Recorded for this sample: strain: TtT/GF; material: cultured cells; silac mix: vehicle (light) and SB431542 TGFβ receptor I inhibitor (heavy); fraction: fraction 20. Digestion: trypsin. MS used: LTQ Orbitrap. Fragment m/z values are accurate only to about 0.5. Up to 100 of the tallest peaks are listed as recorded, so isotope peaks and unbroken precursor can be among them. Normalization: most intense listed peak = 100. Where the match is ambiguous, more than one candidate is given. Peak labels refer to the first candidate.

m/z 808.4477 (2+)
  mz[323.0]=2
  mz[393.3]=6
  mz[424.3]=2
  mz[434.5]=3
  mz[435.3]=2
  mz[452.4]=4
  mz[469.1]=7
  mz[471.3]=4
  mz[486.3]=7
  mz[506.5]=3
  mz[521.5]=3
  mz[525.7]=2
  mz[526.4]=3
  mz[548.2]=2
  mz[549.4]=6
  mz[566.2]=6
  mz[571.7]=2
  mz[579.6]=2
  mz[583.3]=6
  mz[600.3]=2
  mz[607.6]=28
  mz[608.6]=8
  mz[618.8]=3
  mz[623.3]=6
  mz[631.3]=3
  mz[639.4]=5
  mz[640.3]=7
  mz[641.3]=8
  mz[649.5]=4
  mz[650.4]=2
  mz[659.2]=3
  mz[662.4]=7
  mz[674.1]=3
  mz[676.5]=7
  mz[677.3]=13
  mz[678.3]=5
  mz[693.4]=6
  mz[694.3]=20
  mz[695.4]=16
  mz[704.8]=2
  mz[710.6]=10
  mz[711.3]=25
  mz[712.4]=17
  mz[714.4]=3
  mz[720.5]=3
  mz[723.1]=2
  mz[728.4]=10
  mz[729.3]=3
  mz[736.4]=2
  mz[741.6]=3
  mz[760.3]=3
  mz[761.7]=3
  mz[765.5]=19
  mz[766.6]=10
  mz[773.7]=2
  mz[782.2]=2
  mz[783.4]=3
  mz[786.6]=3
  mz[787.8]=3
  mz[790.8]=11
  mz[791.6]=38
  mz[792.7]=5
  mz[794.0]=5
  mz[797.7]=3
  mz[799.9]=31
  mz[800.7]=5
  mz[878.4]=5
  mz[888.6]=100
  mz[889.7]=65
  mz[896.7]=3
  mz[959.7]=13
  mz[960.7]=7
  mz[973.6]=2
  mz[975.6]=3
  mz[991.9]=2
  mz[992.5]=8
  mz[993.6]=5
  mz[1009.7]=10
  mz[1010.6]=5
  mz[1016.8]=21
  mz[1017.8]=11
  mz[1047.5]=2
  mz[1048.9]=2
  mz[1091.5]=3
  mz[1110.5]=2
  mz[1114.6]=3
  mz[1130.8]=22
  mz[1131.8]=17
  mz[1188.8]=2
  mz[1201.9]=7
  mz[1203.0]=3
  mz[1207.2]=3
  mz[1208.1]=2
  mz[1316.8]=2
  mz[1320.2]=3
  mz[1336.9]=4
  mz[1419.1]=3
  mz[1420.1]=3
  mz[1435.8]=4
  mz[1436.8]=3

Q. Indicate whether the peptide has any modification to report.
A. Affirmative: a heavy SILAC label on R16.

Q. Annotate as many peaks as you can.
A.
- 393.3: y3
- 506.5: y4
- 607.6: y5
- 720.5: y6
- 791.6: y7
- 888.6: y8
- 959.7: y9
- 1016.8: y10
- 1130.8: y11
- 1201.9: y12
- 486.3: b5
- 600.3: b6
- 728.4: b8
- 1009.7: b11
- 1336.9: b14
- 1435.8: b15
- 773.7: y7-H2O
- 583.3: b6-NH3
- 639.4: b7-H2O
- 640.3: b7-NH3
- 711.3: b8-NH3
- 878.4: b10-H2O
- 992.5: b11-NH3
- 799.9: prec-H2O++
- 608.6: y5 iso1
- 729.3: b8 iso1
- 792.7: y7 iso1
- 889.7: y8 iso1
- 960.7: y9 iso1
- 993.6: b11-NH3 iso1
- 1010.6: b11 iso1
- 1017.8: y10 iso1
- 1131.8: y11 iso1
- 1203.0: y12 iso1
- 1436.8: b15 iso1

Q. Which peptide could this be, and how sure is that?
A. GNENANGAPAITLLVR[Label:13C(6)] [0.99]

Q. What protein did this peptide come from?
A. FACT complex subunit SPT16 (Supt16h, Q920B9), residues 93 to 108; the same sequence is also encoded elsewhere (other genes: 1).

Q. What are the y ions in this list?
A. y3, y4, y5, y6, y7, y8, y9, y10, y11 and y12.